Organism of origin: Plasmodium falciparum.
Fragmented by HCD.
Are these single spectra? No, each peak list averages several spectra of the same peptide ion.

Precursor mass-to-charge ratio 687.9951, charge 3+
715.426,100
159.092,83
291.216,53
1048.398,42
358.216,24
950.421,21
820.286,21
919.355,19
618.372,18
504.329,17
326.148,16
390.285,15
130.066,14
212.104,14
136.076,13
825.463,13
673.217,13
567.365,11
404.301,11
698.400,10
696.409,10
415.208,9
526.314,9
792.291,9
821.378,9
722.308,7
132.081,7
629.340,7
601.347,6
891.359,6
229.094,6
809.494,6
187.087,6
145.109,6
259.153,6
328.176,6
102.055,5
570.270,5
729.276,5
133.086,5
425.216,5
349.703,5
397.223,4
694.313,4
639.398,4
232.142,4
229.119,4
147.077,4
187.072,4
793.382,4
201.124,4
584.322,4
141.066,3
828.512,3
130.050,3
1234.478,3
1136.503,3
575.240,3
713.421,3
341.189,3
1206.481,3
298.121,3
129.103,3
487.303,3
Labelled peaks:
- 291.22: y1 +K(+144.10)
- 390.29: y2 +V
- 504.33: y3 +N
- 618.37: y4 +N
- 715.43: y5 +P
- 358.22: y5^2+
- 828.51: y6 +I
- 259.15: b1 +(+144.10)-N
- 673.22: b4 +S(+79.97)SC(+57.02)
- 820.29: b5 +F
- 919.36: b6 +V
- 1048.40: b7 +E
- 1234.48: b8 +W
- 487.30: y3-17
- 601.35: y4-17
- 698.40: y5-17
- 349.70: y5-17^2+
- 328.18: b2-98
- 415.21: b3-98
- 575.24: b4-98
- 722.31: b5-98
- 821.38: b6-98
- 950.42: b7-98
- 1136.50: b8-98
- 792.29: a5
- 891.36: a6
- 1206.48: a8
- 201.12: internal-VE-28
- 212.10: internal-PN
- 229.09: internal-NN
- 229.12: internal-VE
- 326.15: internal-PNN
- 397.22: internal-WIP
- 425.22: internal-PNNV
- 102.06: E immonium
- 159.09: W immonium
- 145.11: intact tag
Putative peptide: (+144.10)-NS(+79.97)SC(+57.02)FVEWIPNNVK(+144.10)
Posterior probability: 0.75
Could also be: (+144.10)-NSS(+79.97)C(+57.02)FVEWIPNNVK(+144.10) 0.25